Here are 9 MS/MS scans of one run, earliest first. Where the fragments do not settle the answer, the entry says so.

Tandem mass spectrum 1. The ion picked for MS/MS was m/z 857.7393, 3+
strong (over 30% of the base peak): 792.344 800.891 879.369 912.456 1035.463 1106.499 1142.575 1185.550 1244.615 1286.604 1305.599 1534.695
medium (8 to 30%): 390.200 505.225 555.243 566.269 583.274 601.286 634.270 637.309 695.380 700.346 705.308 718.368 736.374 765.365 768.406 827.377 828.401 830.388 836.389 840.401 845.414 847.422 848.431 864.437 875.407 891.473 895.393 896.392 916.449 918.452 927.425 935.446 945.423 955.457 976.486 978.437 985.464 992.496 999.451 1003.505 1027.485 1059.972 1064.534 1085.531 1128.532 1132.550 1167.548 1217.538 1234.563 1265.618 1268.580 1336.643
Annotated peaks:
mz,ion
390.200,y4
505.225,y5 +D
634.270,y6 +E
705.308,y7 +A
792.344,y8 +S
879.369,y9 +S
978.437,y10 +V
1035.463,y11 +G
1106.499,y12 +A
1234.563,y13 +Q
1305.599,y14 +A
1534.695,y16 +TQ
836.389,y17(2+) +H
985.464,y20(2+) +VAQ
1085.531,y22(2+) +SL
601.286,b6
700.346,b7 +V
1265.618,b12
1336.643,b13 +A
1217.538,y13-17
827.377,y17-18(2+)
927.425,y19-17(2+)
583.274,b6-18
Candidates, best first:
* AAEESLVAQHTQAQAGVSSAEDAGDK picked at isotope +1, 99%
Chemical formula: C104H168N32O44
Explained intensity: 43%
Cleavages seen: 16 of 25
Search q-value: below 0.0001
Order taken from the database: A1-E4, S5-L6, A8-Q9, T11-Q12, A23-K26

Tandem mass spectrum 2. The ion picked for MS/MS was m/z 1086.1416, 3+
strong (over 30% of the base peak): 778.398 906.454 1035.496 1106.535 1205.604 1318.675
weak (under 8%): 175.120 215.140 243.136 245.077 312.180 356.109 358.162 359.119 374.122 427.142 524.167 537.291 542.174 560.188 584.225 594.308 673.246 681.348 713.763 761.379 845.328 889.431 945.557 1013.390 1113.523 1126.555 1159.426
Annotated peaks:
mz,ion
175.120,y1 +R
312.180,y2 +H
537.291,y4 +PQ
594.308,y5 +G
681.348,y6 +S
778.398,y7 +P
906.454,y8 +Q
1035.496,y9 +E
1106.535,y10 +A
1205.604,y11 +V
1318.675,y12 +L
243.136,b2 +IE
358.162,b3 +D
845.328,b7
1159.426,b10 +NAE
761.379,y7-17
889.431,y8-17
584.225,b5-17
215.140,a2
245.077,int(ED)
356.109,int(EDE-18)
359.119,int(DEN)
374.122,int(EDE)
Candidates, best first:
* IEDENEDNAEGEEEDAFLVAEQPSGPQHR picked at isotope +2, 90%
Chemical formula: C134H200N38O57
Explained intensity: 92%
Cleavages seen: 15 of 28
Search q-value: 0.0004
Order taken from the database: I1-E2, E4-D7, N8-E10, G11-F17, P26-Q27

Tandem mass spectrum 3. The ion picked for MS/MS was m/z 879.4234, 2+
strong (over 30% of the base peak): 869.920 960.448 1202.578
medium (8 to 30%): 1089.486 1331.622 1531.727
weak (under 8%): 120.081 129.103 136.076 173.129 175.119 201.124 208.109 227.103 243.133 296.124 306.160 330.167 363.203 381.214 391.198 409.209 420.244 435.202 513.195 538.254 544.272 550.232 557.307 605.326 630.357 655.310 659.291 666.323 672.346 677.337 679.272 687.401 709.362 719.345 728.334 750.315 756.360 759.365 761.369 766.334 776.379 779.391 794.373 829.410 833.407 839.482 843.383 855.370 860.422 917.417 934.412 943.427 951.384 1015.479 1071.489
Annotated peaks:
mz,ion
175.119,y1 +R
306.160,y2 +M
435.202,y3 +E
550.232,y4 +D
679.272,y5 +E
750.315,y6 +A
960.448,y8 +PL
1089.486,y9 +E
1202.578,y10 +L
1331.622,y11 +E
666.323,y11(2+)
1531.727,y13 +SL
943.427,y8-17
1071.489,y9-18
208.109,b2-18
296.124,b3-17
409.209,b4-17
538.254,b5-17
779.391,b7-18
869.920,prec-18(2+)
173.129,int(SL-28)
201.124,int(SL)
227.103,int(EP)
243.133,int(LE)
330.167,int(SLE)
Candidates, best first:
* QPSLELEPLAEDEMR picked at isotope +1, 75%
* Q[Deamidated]PSLELEPLAEDEMR, 20%
The 1 Da shift has two readings: isotope or deamidation.

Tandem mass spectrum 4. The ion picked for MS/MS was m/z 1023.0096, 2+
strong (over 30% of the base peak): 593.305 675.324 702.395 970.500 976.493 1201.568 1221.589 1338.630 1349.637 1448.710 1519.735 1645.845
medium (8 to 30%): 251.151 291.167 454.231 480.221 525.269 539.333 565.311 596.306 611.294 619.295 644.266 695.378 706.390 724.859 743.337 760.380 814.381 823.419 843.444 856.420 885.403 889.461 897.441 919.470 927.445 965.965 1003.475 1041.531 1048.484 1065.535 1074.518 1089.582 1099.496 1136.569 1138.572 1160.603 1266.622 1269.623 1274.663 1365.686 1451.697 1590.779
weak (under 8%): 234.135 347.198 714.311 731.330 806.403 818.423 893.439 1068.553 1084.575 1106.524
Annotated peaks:
mz,ion
291.167,y3 +GSK
454.231,y4 +Y
525.269,y5 +A
596.306,y6 +A
695.378,y7 +V
970.500,y9 +FQ
1041.531,y10 +A
1201.568,y11 +C[Carbamidomethyl]
1338.630,y12 +H
1451.697,y13 +I
897.441,y16(2+) +NDL
965.965,y17(2+) +H
251.151,b2 +LH
480.221,b4 +ND
593.305,b5 +L
706.390,b6 +I
843.444,b7 +H
1003.475,b8 +C[Carbamidomethyl]
1074.518,b9 +A
1221.589,b10 +F
611.294,b10(2+)
1349.637,b11 +Q
675.324,b11(2+)
1448.710,b12 +V
724.859,b12(2+)
1519.735,b13 +A
760.380,b13(2+)
1590.779,b14 +A
806.403,y8-17
565.311,a5
Candidates, best first:
* LHNDLIHC[Carbamidomethyl]AFQVAAYGSK picked at isotope +1, 99%
Chemical formula: C91H138N26O26S
Explained intensity: 60%
Cleavages seen: 14 of 17
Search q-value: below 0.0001
Order taken from the database: N3-D4, G16-K18

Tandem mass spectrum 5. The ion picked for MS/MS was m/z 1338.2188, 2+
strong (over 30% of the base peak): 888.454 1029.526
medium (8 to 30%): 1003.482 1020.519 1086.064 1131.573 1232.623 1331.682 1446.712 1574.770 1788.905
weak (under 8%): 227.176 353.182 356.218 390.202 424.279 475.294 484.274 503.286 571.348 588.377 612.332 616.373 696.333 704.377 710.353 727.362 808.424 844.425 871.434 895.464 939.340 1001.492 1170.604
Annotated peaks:
mz,ion
704.377,y6
888.454,y8 +PS
1003.482,y9 +D
1131.573,y10 +K
1232.623,y11 +T
1331.682,y12 +V
1446.712,y13 +D
1574.770,y14 +Q
844.425,y15(2+) +L
1788.905,y16 +T
1029.526,y19(2+) +PTA
1086.064,y20(2+) +L
227.176,b2 +IL
356.218,b3 +E
503.286,b4 +F
616.373,b5 +L
871.434,y8-17
1020.519,y19-18(2+)
475.294,a4
588.377,a5
390.202,int(LEF)
484.274,int(PTATL)
612.332,int(PTATLQ)
Candidates, best first:
* ILEFLPTATLQDVTKDPSTQNSVR picked at isotope +2, 99%
Chemical formula: C117H193N31O40
Explained intensity: 93%
Cleavages seen: 14 of 23
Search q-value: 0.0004
Order taken from the database: P6-A8, P17-S18, T19-R24

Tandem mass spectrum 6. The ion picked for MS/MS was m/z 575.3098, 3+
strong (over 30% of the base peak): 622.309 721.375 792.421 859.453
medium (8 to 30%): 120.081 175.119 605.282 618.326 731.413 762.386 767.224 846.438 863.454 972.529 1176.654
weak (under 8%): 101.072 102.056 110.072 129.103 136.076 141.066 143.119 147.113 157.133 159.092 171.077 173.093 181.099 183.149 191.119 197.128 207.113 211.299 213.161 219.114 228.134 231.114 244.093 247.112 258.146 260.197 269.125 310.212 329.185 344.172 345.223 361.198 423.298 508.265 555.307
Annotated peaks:
mz,ion
175.119,y1 +R
361.198,y2 +W
508.265,y3 +F
622.309,y4 +N
721.375,y5 +V
792.421,y6 +A
863.454,y7 +A
618.326,b6
731.413,b7 +L
344.172,y2-17
605.282,y4-17
846.438,y7-17
244.093,int(N[Deamidated]GA)
102.056,E immonium
120.081,F immonium
159.092,W immonium
Candidates, best first:
* KFVN[Deamidated]GALEAAVNFWR picked at isotope +1, 90%
Chemical formula: C81H119N21O21
Explained intensity: 53%
Cleavages seen: 9 of 14
Order taken from the database: K1-A6

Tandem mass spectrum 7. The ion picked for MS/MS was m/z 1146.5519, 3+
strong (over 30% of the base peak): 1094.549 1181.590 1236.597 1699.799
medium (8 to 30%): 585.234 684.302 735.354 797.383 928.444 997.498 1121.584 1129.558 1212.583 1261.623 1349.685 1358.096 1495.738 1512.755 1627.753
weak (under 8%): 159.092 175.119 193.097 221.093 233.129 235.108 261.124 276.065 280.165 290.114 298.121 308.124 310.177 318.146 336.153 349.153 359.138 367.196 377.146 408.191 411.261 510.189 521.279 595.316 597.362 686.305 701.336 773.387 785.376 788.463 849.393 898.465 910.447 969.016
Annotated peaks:
mz,ion
310.177,y2 +YK
585.234,y4 +C[Carbamidomethyl]D
684.302,y5 +V
797.383,y6 +L
997.498,y8 +SI
1094.549,y9 +P
1181.590,y10 +S
1495.738,y12 +WQ
1261.623,y21(2+)
221.093,b2 +GY
308.124,b3 +S
1699.799,b15
1512.755,y25-18(2+)
290.114,b3-18
377.146,b4-18
193.097,a2
233.129,int(PY-28)
261.124,int(PY)
276.065,int(C[Carbamidomethyl]D)
408.191,int(PYF)
411.261,int(PSIL)
521.279,int(PYFL)
159.092,W immonium
Candidates, best first:
* GYSSPYFLVGEDRDIIEWQSPSILVC[Carbamidomethyl]DYK picked at isotope +1, 90%
Chemical formula: C157H230N36O49S
Explained intensity: 60%
Cleavages seen: 12 of 28
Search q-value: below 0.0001
Order taken from the database: G1-Y2, S4-L8, V9-I15, I16-E17, W18-Q19, S22-I23, C26-D27, Y28-K29

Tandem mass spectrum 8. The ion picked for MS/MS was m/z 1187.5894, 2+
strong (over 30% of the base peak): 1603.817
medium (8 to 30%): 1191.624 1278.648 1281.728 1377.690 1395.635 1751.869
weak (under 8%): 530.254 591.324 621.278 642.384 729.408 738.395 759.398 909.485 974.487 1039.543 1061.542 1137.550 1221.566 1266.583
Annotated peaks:
mz,ion
591.324,y5
738.395,y6 +F
1191.624,y11
1278.648,y12 +S
1377.690,y13 +V
1603.817,y15 +PE
621.278,b6
Candidates, best first:
* GESSLFFPEVSPGEAVFPFATR picked at isotope +3, 90%
Chemical formula: C111H159N25O33
Explained intensity: 69%
Cleavages seen: 7 of 21
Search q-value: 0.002
Order taken from the database: G1-F6, P8-E9, P12-V16, P18-R22

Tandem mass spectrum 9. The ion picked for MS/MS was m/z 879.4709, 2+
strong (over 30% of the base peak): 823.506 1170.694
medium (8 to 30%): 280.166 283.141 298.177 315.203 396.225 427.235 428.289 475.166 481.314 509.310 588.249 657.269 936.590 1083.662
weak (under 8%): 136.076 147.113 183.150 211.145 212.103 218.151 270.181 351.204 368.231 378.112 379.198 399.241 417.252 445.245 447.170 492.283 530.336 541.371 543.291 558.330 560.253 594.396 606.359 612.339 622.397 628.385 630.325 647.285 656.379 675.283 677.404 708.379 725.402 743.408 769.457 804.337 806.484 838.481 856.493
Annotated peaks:
mz,ion
147.113,y1 +K
218.151,y2 +A
315.203,y3 +P
428.289,y4 +L
541.371,y5 +L
823.506,y8 +PNA
936.590,y9 +I
1083.662,y10 +F
1170.694,y11 +S
378.112,b3 +C[Pyro-carbamidomethyl]AY
475.166,b4 +P
588.249,b5 +L
675.283,b6 +S
298.177,y3-17
806.484,y8-17
657.269,b6-18
804.337,b7-18
447.170,a4
560.253,a5
647.285,a6
183.150,int(PL-28)
211.145,int(PL)
212.103,int(PN)
283.141,int(PNA)
396.225,int(IPNA)
445.245,int(AYPL)
509.310,int(PNALL)
558.330,int(PLSFI)
606.359,int(PNALLP)
136.076,Y immonium
Candidates, best first:
* C[Pyro-carbamidomethyl]AYPLSFIPNALLPAK, 70%

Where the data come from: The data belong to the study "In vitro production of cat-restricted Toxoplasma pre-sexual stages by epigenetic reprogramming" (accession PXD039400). The study's record names Homo sapiens and Toxoplasma gondii RH. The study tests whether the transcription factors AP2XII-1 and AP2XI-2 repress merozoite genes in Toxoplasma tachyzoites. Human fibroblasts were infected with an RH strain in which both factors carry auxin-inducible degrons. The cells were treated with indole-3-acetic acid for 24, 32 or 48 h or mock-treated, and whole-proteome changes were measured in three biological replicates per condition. Infected human fibroblasts were lysed in cell lysis buffer. Proteins were stacked on a NuPAGE gel and digested in-gel with trypsin. NanoLC-MS/MS used a 200 cm µPAC column, a 360-min gradient and a Q Exactive HF. Sample details: strain: RH AP2XII-1 mAID / AP2XI-2 mAID; material: infected human foreskin fibroblast cells; genotype: AP2XII-1 and AP2XI-2 conditional double knockdown (auxin-inducible degron); treatment: indole-3-acetic acid (AP2 depletion); time: 48 h; medium: DMEM with 10% fetal bovine serum. Enzymatic digestion was performed using trypsin. Analysis was carried out on Q Exactive HF.